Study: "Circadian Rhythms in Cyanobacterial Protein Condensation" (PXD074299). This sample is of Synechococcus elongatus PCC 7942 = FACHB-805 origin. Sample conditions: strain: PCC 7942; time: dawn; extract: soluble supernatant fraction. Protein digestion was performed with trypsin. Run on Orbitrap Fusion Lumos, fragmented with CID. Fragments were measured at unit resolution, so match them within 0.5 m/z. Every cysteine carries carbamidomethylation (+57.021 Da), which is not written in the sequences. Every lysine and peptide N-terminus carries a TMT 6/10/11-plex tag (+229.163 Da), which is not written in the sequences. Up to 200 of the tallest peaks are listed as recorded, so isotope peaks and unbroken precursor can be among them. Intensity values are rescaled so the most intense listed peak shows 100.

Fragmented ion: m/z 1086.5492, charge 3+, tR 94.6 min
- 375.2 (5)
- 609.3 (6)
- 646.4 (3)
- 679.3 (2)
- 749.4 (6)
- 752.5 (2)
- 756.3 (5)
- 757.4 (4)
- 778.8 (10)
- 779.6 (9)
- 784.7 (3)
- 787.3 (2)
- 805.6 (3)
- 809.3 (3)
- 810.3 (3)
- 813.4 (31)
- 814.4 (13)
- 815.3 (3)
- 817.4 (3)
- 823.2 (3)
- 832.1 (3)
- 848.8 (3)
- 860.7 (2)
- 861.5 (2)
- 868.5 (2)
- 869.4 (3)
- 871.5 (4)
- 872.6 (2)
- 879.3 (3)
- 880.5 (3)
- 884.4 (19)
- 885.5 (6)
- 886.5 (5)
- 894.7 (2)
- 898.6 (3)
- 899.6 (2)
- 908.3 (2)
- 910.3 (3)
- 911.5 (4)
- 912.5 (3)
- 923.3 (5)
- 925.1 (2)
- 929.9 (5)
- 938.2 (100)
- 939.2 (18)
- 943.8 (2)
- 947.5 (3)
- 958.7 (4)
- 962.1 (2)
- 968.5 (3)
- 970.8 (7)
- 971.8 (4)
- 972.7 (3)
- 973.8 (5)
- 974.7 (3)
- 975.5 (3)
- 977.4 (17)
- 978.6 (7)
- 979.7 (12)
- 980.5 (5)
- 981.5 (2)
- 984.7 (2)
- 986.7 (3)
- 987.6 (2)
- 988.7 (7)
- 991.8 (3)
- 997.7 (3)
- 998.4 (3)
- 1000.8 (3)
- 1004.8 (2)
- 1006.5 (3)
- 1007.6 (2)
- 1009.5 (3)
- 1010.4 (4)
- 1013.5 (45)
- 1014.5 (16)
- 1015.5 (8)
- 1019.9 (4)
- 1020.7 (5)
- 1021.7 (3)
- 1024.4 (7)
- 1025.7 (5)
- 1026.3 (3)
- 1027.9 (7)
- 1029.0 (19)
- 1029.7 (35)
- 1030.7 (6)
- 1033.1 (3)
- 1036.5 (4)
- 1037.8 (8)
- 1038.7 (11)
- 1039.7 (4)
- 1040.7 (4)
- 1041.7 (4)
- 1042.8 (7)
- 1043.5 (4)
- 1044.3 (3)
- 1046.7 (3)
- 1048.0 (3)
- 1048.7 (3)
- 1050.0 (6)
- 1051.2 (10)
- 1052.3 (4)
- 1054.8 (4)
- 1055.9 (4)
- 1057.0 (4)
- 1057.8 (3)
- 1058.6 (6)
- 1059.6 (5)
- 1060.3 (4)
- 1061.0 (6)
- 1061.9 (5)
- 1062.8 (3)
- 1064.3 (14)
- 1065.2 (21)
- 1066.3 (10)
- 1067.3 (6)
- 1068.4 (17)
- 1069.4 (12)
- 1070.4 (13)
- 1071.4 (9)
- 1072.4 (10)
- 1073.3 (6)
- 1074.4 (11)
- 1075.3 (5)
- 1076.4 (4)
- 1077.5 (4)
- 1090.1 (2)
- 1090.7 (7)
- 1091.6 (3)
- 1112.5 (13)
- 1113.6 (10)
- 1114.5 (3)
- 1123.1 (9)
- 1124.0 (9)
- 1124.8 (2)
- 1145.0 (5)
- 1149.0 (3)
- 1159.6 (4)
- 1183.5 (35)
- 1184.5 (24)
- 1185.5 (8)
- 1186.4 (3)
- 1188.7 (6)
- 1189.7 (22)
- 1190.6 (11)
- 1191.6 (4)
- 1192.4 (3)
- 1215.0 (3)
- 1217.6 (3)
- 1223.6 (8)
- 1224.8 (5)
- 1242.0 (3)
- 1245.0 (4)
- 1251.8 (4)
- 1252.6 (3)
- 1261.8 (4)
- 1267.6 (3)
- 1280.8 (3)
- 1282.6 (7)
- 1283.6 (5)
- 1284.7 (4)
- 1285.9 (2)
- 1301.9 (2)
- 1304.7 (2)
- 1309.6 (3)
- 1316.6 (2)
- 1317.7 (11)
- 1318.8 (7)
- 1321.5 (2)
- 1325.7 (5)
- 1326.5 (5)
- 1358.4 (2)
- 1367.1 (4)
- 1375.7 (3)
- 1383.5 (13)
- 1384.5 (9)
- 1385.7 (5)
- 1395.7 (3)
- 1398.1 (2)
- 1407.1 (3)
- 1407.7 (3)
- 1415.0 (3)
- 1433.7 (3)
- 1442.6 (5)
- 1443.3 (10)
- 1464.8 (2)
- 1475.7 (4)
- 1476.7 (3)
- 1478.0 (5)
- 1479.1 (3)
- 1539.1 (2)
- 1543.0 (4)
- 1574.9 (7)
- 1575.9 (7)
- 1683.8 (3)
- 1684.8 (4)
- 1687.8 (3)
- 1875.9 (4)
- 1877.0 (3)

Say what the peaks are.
[(375.2, "y3"), (609.3, "y5"), (756.3, "y6"), (813.4, "y7"), (884.4, "y8"), (1013.5, "y9"), (1112.5, "y10"), (1183.5, "y11"), (1282.6, "y12"), (1683.8, "y16"), (977.4, "b8"), (1189.7, "b10"), (1317.7, "b11"), (1475.7, "b13"), (1574.9, "b14"), (938.2, "b17^2"), (1123.1, "b21^2"), (1223.6, "b23^2"), (979.7, "b18-H2O^2"), (1029.0, "b19-H2O^2"), (1383.5, "y13 or y27-H2O^2"), (814.4, "y7 13C"), (885.5, "y8 13C"), (978.6, "b8 13C"), (1014.5, "y9 13C"), (1113.6, "y10 13C"), (1184.5, "y11 13C"), (1190.6, "b10 13C"), (1283.6, "y12 13C"), (1318.8, "b11 13C"), (1476.7, "b13 13C"), (1575.9, "b14 13C")]

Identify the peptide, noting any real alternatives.
TGSGLCTAIVQGTVSNVTVAVEAGM(ox)YAAER [near certain, 99%]